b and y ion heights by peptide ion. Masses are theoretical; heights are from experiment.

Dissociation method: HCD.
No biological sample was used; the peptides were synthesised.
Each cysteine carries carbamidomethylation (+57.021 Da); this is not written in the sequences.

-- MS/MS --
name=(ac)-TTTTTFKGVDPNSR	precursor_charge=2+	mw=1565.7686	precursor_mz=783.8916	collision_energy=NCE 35
Ion m/z,Relative,Annotation
175.1190,3,y_1
262.1510,1,y_2
346.1609,4,b_3
436.7329,3,y_8(2+)
473.2467,100,y_4
510.2671,1,y_9(2+)
560.7909,2,y_10(2+)
588.2736,4,y_5
611.3148,1,y_11(2+)
661.8386,1,y_12(2+)
687.3420,2,y_6
744.3635,25,y_7
872.4584,13,y_8
880.4411,2,b_8
1019.5269,10,y_9
1094.5364,4,b_10
1120.5746,8,y_10
1221.6222,5,y_11
1322.6699,2,y_12

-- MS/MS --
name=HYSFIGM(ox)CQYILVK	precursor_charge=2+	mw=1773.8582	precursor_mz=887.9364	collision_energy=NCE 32
Ion m/z,Relative,Annotation
147.1128,26,y_1
246.1812,27,y_2
301.1295,100,b_2
359.2653,23,y_3
388.1616,11,b_3
426.6891,8,b_7(2+)
472.3493,4,y_4
535.2300,11,b_4
570.7337,10,b_9(2+)
635.4127,8,y_5
648.3140,27,b_5
652.2654,29,b_10(2+)
705.3355,10,b_6
852.3709,14,b_7
923.5019,7,y_7
1127.5587,18,y_9
1140.4601,19,b_9
1303.5234,30,b_10
1387.7112,3,y_11
1416.6075,13,b_11
1474.7433,19,y_12
1529.6915,9,b_12
1637.8066,4,y_13

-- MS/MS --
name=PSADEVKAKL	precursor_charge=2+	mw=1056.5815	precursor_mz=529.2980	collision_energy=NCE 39
Ion m/z,Relative,Annotation
132.1019,6,y_1
185.0921,99,b_2
256.1292,26,b_3
260.1969,62,y_2
331.2340,31,y_3
371.1561,52,b_4
401.7371,10,y_7(2+)
437.2556,22,y_8(2+)
459.3289,58,y_4
463.7507,28,b_9(2+)
480.7717,11,y_9(2+)
500.1987,37,b_5
558.3973,29,y_5
599.2672,15,b_6
687.4399,27,y_6
727.3621,17,b_7
802.4669,35,y_7
873.5040,48,y_8
960.5360,100,y_9